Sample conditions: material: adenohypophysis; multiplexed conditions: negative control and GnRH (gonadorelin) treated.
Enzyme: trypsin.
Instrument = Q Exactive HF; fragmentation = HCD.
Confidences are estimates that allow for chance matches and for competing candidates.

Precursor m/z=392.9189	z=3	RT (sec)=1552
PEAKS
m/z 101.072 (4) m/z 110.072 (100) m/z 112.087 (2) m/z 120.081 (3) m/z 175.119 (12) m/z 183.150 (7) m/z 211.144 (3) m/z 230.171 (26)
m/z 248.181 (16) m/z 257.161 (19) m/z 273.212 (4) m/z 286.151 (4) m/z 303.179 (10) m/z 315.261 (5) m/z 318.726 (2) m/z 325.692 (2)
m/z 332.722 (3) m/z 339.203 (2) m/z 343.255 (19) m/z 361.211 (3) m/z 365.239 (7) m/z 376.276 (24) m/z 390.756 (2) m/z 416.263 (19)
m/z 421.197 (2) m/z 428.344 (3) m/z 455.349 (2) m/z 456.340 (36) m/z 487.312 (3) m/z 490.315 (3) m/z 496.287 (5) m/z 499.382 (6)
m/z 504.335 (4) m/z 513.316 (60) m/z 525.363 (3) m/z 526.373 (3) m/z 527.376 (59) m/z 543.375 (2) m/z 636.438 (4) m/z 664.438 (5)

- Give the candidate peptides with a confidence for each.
  (+229.16)-LLAHPLQR (0.99)

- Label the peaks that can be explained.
  175.12 y1 | 303.18 y2 | 416.26 y3 | 513.32 y4 | 257.16 y4²⁺ | 325.69 y5²⁺ | 361.21 y6²⁺ | 343.26 b1 | 456.34 b2 | 527.38 b3 | 664.44 b4 | 332.72 b4²⁺ | 286.15 y2-NH3 | 496.29 y4-NH3 | 315.26 a1 | 428.34 a2 | 499.38 a3 | 636.44 a4 | 183.15 int PL-CO | 211.14 int PL | 339.20 int PLQ | 101.07 immonium Q | 110.07 immonium H | 112.09 immonium R-NH3 | 230.17 intact tag

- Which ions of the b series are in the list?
  b1, b2, b3 and b4.

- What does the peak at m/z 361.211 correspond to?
  The peak at m/z 361.211 is y6²⁺: the last 6 residues (AHPLQR), charge 2+.

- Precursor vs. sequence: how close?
  The calculated m/z comes out at 392.9187, for an error of +0.6 ppm.

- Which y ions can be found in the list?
  y1, y2, y3, y4, y5 and y6.